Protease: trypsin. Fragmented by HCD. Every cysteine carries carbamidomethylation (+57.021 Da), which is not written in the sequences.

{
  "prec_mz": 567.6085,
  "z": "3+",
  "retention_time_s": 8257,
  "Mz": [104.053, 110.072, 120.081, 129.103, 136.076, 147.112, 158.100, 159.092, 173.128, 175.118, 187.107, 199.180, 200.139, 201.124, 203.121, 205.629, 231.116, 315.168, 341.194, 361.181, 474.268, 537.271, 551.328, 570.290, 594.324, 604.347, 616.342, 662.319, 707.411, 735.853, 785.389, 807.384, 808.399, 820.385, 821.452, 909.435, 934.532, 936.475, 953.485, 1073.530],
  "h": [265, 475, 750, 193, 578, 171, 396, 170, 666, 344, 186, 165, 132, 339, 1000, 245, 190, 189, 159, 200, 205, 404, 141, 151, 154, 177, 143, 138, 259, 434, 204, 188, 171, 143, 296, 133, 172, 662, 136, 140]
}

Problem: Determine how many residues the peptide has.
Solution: It has 14 residues.

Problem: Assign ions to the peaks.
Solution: y1 = 175.118, y3 = 361.181, y4 = 474.268, y7 = 821.452, y8 = 936.475, y9 = 1073.530, y9++ = 537.271, y11++ = 662.319, y12++ = 735.853, y13++ = 785.389, b2 = 231.116, a2 = 203.121, immonium M = 104.053, immonium H = 110.072, immonium F = 120.081, immonium Y = 136.076

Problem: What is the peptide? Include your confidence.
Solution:
* MVFSYHN[+0.9840]SFLIADR 99%

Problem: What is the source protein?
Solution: Secernin-3 (SCRN3, Q0VDG4), residues 148 to 161.